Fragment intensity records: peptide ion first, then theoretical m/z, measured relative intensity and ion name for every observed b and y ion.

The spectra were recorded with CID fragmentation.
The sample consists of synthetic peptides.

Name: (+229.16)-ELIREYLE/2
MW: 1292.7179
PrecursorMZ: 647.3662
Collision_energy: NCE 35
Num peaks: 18
261.1445 6 y2
355.1794 2 y5^2
359.2128 22 b1
371.2447 21 b4^2
435.7660 37 b5^2
468.2635 1 y7^2
472.2969 25 b2
517.2976 60 b6^2
553.2504 1 y4
573.8397 100 b7^2
585.3809 24 b3
709.3515 11 y5
741.4821 3 b4
822.4356 12 y6
870.5247 2 b5
935.5197 34 y7
1033.5880 8 b6
1146.6720 3 b7

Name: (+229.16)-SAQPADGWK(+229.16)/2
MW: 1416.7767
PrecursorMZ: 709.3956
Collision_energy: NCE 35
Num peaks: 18
317.2022 7 b1
376.2757 12 y1
388.2393 12 b2
451.7503 1 y6^2
515.7796 3 y7^2
516.2979 48 b3
562.3550 3 y2
613.3507 2 b4
619.3765 100 y3
684.3878 6 b5
734.4034 7 y4
799.4147 85 b6
805.4406 3 y5
856.4362 2 b7
902.4933 54 y6
1030.5519 3 y7
1042.5155 5 b8
1101.5890 6 y8

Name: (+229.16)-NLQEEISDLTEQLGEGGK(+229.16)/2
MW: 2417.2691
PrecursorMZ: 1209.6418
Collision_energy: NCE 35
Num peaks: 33
344.2131 4 b1
376.2757 5 y1
433.2972 5 y2
457.2972 14 b2
490.3187 32 y3
585.3558 19 b3
619.3613 9 y4
676.3827 49 y5
714.3984 30 b4
788.4250 3 y13^2
789.4668 28 y6
843.4410 61 b5
917.5254 25 y7
956.5250 46 b6
1043.5570 17 b7
1046.5680 21 y8
1147.6156 39 y9
1158.5840 100 b8
1260.6997 90 y10
1271.6681 26 b9
1372.7157 16 b10
1375.7267 20 y11
1462.7587 56 y12
1501.7583 25 b11
1575.8428 26 y13
1629.8169 27 b12
1704.8854 19 y14
1742.9010 25 b13
1799.9225 8 b14
1833.9280 11 y15
1928.9651 23 b15
1961.9865 8 y16
1985.9865 3 b16

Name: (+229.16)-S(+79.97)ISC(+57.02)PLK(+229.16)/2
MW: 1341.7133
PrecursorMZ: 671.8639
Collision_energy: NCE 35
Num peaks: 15
373.7253 2 y4^2
376.2757 37 y1
397.1686 17 b1
417.2413 3 y5^2
473.7833 23 y6^2
489.3598 6 y2
510.2526 3 b2
586.4125 100 y3
597.2847 6 b3
746.4432 38 y4
757.3153 17 b4
833.4752 45 y5
854.3681 2 b5
946.5593 35 y6
967.4521 15 b6

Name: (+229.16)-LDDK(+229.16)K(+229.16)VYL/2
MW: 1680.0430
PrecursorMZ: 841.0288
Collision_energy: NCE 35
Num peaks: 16
343.2543 5 b1
394.2336 2 y3
458.2812 23 b2
465.7867 2 b4^2
554.8784 100 y5^2
573.3082 57 b3
612.3918 60 y6^2
644.4156 41 b5^2
669.9053 10 y7^2
693.9498 78 b6^2
751.4915 6 y4
775.4815 88 b7^2
930.5660 4 b4
1108.7494 57 y5
1223.7764 22 y6
1338.8033 9 y7

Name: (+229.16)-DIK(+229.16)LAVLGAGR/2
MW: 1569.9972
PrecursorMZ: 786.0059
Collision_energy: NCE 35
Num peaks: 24
345.1971 4 b1
360.1990 2 y4
458.2812 2 b2
473.2831 4 y5
500.3338 5 b5^2
549.8680 5 b6^2
557.3689 3 y9^2
572.3515 3 y6
606.4100 5 b7^2
613.9109 100 y10^2
634.9208 7 b8^2
643.3886 4 y7
670.4393 7 b9^2
698.9500 6 b10^2
756.4727 12 y8
815.5391 4 b3
928.6232 3 b4
999.6603 4 b5
1098.7288 6 b6
1113.7306 4 y9
1211.8127 4 b7
1226.8146 4 y10
1339.8713 1 b9
1396.8928 4 b10